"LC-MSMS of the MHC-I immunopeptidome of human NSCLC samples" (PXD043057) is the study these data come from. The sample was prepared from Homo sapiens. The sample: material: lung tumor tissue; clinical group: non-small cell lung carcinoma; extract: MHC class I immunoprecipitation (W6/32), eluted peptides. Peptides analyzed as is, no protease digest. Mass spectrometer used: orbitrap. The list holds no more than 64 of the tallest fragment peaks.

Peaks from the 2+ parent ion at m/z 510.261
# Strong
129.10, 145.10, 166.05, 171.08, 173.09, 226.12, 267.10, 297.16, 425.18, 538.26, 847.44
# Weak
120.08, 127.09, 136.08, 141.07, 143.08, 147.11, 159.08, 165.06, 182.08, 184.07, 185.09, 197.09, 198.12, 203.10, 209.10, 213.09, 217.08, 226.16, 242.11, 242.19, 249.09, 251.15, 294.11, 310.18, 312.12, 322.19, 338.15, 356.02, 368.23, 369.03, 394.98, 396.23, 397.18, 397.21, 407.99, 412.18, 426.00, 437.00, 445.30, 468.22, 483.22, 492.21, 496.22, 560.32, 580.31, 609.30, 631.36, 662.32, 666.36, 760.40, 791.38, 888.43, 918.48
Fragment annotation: 182.08: y1 +Y | 310.18: y2 +K | 560.32: y4 +HL | 631.36: y5 +A | 760.40: y6 +E | 847.44: y7 +S | 918.48: y8 +A | 173.09: b2 +TA | 242.11: b3-H2O | 145.10: a2 | 322.19: internal AHL | 338.15: internal EAH | 425.18: internal SEAH | 136.08: imm. Y
Best match: TASEAHLKY
Certainty: 99%
Elemental formula: C45H70N12O15
Calculated monoisotopic mass: 1018.5084 Da
Neutral mass: 1018.507 Da